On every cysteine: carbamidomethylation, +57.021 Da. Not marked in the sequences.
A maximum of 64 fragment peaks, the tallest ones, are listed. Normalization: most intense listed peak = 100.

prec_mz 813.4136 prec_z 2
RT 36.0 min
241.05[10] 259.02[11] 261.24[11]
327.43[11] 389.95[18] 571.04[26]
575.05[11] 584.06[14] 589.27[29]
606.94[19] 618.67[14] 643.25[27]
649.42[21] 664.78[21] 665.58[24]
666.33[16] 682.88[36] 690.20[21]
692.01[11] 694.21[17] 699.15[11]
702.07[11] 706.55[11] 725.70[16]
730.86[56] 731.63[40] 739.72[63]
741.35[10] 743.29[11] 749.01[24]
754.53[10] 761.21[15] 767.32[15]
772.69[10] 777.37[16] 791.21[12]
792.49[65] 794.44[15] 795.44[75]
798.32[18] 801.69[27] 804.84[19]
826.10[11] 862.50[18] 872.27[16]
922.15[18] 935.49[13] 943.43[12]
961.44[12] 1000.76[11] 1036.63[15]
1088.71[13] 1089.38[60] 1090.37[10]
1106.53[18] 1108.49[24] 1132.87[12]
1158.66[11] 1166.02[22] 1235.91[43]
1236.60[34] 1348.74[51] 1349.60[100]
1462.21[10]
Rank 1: IKAFEN(deam)GTVQFIEE - very likely
Elemental formula: C74H112N16O25
Mass error: +8.7 ppm
Matched intensity: 28%
Backbone bonds with an ion: 9 of 13
Organism: Trichococcus patagoniensis
Observed mass: 1624.813 Da
Ions assigned:
  1349.60 b12
  739.72 b13²⁺
  1089.38 b10
  1236.60 b11
  589.27 b5
  922.15 y8
  389.95 y3
  862.50 b8
  761.21 b7
  961.44 b9
  943.43 b9-H2O
  743.29 b7-H2O
  259.02 y2-H2O
  1090.37 b10 iso1

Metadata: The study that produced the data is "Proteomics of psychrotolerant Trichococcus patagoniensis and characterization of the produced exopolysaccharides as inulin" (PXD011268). organism=Trichococcus patagoniensis. Recorded for this sample: strain: DSM 18806T; material: cells; treatment: growth at 30 °C; extract: French press lysate, in-gel tryptic digest; fraction: gel slice d. The enzyme used for digestion was trypsin. Acquisition details: instrument LTQ Orbitrap, fragmentation CID. Low-resolution MS/MS; allow 0.5 m/z on fragment masses.